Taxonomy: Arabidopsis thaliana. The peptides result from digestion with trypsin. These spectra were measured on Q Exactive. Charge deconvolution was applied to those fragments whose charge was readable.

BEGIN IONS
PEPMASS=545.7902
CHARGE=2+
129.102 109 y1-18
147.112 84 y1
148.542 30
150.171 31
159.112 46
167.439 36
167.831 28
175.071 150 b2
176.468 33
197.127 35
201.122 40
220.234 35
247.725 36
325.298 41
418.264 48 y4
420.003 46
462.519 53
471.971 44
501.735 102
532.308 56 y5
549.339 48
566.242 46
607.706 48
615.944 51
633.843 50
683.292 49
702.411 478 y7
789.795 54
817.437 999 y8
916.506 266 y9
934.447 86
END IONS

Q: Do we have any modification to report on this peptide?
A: The answer is no.

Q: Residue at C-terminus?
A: K, that is, lysine.

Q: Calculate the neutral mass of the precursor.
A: 1089.566 Da, from (m/z − 1.00728) × 2.

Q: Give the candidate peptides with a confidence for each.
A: SSVDGLNTAVK (confidence 99%)

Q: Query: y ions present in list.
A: y1, y4, y5, y7, y8 and y9.

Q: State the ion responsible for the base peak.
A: You are looking at y8 at m/z 817.437, which corresponds to the last 8 residues (DGLNTAVK), charge 1+.

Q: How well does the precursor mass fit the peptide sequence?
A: The theoretical m/z is 545.7906, which gives an error of -0.7 ppm.